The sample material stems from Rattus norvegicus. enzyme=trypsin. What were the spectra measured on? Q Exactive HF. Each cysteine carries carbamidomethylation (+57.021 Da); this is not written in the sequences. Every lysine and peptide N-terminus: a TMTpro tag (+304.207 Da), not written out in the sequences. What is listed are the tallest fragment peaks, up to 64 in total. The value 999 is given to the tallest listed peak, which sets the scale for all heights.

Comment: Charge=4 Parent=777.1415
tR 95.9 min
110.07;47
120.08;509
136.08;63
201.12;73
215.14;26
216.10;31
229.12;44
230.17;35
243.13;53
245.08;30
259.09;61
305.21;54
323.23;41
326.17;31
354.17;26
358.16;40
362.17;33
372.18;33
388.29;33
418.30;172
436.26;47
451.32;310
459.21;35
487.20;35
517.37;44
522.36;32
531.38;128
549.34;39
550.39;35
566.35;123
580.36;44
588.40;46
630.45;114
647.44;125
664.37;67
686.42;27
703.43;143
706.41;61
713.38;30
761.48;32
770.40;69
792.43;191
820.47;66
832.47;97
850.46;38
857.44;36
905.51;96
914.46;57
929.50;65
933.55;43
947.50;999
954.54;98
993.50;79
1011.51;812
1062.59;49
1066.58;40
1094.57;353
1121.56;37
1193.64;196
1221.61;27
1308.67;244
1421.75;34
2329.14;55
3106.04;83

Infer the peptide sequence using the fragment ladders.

The neutral mass of the precursor (m/z 777.1415, 4+) is 3104.537 Da.

The y series goes from the C-terminus, and its starting value is water plus a proton (19.018):
y1 451.32: +432.30 = K(+304.21)
y2 566.35: +115.03 = D
y3 713.38: +147.03 = M(+15.99)
y4 770.40: +57.02 = G
y5 857.44: +87.04 = S
y6 914.46: +57.02 = G
y7 1011.51: +97.05 = P
From the last y ion up to MH+: 2094.03 = a gap, left open

Beginning at a proton (1.007), read the b ions from the N-terminus:
b1 418.30: +417.29 = L/I with the terminal +304.21
b2 531.38: +113.08 = L/I
b3 588.40: +57.02 = G
b4 703.43: +115.03 = D
b5 832.47: +129.04 = E
b6 947.50: +115.03 = D
b7 1094.57: +147.07 = F
b8 1193.64: +99.07 = V
b9 1308.67: +115.03 = D
b10 1421.75: +113.08 = L/I

Joining the ladders at b 1421.75 and y 1011.51: 673.29 = a gap, left open

These steps get as far as LLGDEDFVDL[gap 673.29]PGSGM(+15.99)DK, leaving the gaps open. L is written for L/I.

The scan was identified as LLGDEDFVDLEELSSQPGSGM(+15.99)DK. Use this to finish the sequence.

673.29 = EELSSQ (calculated 673.292)
Total: 3104.536 Da calculated, 3104.537 Da from the precursor.

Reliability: 99%
Assigned peaks: imm. F = 120.08, internal LS = 201.12, internal LE-CO = 215.14, internal SQ = 216.10, internal DL = 229.12, internal LE = 243.13, internal DE = 245.08, internal EE = 259.09, cleaved tag = 305.21, internal LEE-H2O = 354.17, internal DLE = 358.16, internal DFV = 362.17, internal LEE = 372.18, b1 = 418.30, y1 = 451.32, internal EELS = 459.21, internal DLEE = 487.20, b2 = 531.38, y2 = 566.35, b3 = 588.40, b4 = 703.43, y4-CH4SO = 706.41, y3 = 713.38, y4 = 770.40, b5 = 832.47, y6-CH4SO = 850.46, y5 = 857.44, y6 = 914.46, b6-H2O = 929.50, b6 = 947.50, y7-H2O = 993.50, y7 = 1011.51, a7 = 1066.58, b7 = 1094.57, y8-H2O = 1121.56, b8 = 1193.64, b9 = 1308.67, b10 = 1421.75